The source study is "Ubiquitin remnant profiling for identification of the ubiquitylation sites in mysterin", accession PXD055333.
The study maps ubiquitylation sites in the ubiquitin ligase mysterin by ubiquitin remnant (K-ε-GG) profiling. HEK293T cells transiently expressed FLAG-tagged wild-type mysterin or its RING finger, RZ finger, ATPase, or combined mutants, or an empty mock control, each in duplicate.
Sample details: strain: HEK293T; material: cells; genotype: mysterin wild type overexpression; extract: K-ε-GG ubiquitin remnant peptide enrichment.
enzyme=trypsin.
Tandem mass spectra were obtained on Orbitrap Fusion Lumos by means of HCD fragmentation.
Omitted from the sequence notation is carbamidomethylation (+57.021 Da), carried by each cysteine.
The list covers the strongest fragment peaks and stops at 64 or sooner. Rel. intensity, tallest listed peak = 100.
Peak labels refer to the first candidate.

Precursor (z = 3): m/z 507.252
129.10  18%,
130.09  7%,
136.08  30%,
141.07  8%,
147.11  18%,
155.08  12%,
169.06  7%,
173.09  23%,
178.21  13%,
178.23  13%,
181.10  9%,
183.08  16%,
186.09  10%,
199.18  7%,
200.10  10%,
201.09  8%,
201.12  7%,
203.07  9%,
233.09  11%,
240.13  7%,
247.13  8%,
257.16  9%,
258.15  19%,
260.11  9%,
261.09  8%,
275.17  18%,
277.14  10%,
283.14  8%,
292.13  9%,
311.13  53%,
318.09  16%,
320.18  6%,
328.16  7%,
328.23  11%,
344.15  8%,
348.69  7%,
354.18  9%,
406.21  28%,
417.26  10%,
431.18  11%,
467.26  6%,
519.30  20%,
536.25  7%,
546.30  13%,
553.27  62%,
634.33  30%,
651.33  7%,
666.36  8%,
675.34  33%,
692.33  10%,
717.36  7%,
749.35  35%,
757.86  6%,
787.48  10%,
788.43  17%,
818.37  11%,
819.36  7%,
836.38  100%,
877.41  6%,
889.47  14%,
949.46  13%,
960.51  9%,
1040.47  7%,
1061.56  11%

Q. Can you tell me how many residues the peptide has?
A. Residue count: 12.

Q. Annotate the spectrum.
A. 147.11 -> y1 +K | 275.17 -> y2 +Q | 406.21 -> y3 +M | 519.30 -> y4 +L | 634.33 -> y5 +D | 749.35 -> y6 +D | 836.38 -> y7 +S | 949.46 -> y8 +I | 201.09 -> b2 +EA | 129.10 -> y1-H2O | 130.09 -> y1-NH3 | 257.16 -> y2-H2O | 258.15 -> y2-NH3 | 818.37 -> y7-H2O | 651.33 -> y10-H2O^2 | 183.08 -> b2-H2O | 311.13 -> b3-H2O | 553.27 -> b4-H2O | 277.14 -> b4-H2O^2 | 666.36 -> b5-H2O | 173.09 -> a2 | 200.10 -> int AQ | 201.12 -> int IS | 203.07 -> int SD | 260.11 -> int MQ | 318.09 -> int SDD | 344.15 -> int DDL | 431.18 -> int ISDD

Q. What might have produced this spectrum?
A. EAQK(gg)ISDDLMQK
ID confidence: 99%

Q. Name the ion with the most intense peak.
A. m/z 836.38 corresponds to y7, i.e. the last 7 residues (SDDLMQK), charge 1+.

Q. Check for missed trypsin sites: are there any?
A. It has none.

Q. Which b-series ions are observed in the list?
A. b2.